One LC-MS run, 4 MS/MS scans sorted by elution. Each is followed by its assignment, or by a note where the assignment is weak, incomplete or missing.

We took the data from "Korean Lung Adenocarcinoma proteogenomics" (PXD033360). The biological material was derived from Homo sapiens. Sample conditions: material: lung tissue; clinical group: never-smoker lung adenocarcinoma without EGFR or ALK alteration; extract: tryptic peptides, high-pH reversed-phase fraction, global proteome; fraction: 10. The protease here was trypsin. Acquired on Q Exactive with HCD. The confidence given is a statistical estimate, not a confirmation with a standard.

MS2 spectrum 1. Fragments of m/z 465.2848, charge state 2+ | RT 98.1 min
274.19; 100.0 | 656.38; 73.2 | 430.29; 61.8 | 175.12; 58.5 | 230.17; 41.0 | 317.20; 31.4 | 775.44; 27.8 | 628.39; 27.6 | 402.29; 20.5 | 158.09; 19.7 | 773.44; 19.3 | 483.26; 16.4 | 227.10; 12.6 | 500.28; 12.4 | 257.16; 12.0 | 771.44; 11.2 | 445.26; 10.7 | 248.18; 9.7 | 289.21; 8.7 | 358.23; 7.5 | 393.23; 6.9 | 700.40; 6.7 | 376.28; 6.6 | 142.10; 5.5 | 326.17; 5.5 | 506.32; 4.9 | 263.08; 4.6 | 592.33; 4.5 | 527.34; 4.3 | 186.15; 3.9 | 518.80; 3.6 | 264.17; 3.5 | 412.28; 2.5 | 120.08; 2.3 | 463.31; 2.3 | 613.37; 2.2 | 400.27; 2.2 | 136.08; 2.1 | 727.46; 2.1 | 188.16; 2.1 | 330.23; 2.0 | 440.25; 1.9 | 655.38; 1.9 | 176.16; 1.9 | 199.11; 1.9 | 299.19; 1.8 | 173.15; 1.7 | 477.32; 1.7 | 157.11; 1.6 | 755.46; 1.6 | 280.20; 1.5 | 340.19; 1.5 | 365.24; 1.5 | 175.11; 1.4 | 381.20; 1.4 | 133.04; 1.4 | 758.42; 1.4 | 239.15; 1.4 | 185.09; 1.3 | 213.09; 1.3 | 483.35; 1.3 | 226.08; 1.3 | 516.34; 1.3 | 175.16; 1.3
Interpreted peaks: none made
Leading candidate: unidentified

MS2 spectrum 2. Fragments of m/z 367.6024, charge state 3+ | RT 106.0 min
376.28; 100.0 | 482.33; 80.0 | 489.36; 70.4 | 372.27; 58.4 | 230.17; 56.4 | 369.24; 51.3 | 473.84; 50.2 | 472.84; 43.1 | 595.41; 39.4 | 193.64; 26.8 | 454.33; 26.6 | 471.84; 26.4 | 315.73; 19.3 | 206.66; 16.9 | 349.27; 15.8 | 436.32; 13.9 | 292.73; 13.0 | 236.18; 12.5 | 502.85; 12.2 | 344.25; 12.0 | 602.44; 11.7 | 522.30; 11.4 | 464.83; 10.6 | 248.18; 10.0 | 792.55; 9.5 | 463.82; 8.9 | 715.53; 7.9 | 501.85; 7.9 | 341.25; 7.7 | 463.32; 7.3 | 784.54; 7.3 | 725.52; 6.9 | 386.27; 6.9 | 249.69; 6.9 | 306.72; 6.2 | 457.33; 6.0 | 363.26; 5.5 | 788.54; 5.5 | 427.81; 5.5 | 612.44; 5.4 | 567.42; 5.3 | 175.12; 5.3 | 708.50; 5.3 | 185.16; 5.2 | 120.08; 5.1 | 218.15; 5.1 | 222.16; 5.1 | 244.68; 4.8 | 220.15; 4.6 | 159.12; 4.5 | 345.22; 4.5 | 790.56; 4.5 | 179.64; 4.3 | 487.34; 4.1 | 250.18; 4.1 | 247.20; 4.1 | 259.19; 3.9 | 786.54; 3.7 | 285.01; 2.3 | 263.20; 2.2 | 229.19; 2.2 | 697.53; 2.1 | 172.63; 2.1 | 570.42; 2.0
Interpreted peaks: none made
Leading candidate: none found

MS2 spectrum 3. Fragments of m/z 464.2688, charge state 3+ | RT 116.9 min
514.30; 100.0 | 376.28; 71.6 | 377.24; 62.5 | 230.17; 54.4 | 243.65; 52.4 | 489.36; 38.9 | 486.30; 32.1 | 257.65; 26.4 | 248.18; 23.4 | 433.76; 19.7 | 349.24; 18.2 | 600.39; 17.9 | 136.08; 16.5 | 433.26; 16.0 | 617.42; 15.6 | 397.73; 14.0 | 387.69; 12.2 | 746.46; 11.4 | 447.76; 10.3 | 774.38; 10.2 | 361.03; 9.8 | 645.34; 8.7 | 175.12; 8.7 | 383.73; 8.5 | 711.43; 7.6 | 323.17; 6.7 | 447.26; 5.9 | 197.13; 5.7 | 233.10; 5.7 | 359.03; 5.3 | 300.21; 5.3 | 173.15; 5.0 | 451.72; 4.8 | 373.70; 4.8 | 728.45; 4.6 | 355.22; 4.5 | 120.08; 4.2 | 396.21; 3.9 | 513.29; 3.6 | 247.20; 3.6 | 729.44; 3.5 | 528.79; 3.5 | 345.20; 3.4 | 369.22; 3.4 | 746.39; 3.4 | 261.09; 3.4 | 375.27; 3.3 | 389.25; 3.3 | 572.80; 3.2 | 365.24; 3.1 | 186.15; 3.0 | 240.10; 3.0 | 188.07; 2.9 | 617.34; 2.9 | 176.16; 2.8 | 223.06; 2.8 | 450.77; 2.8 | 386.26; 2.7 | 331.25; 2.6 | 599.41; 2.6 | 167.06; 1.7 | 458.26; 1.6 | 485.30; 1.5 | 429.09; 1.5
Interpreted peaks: none made
Leading candidate: unidentified

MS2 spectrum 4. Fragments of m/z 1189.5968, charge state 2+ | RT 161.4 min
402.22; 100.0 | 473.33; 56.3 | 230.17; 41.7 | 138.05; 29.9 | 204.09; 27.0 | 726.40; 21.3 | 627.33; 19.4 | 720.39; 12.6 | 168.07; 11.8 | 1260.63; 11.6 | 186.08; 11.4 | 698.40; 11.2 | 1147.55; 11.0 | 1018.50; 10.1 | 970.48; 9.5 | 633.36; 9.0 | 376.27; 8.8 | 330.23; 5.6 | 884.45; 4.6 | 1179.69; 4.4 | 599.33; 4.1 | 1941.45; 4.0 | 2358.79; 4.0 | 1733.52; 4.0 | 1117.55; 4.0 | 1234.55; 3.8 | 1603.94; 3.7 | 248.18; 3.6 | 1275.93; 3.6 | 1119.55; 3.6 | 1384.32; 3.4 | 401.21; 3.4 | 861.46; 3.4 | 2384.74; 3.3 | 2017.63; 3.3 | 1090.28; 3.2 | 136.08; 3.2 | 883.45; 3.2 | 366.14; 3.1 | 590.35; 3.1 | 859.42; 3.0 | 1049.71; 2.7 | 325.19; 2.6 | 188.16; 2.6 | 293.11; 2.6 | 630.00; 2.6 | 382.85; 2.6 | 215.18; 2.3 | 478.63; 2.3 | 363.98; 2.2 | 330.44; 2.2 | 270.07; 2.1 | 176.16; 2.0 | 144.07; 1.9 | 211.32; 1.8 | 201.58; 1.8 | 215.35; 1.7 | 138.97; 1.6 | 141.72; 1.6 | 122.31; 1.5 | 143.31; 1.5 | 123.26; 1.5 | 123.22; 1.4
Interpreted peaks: none made
Leading candidate: no peptide assigned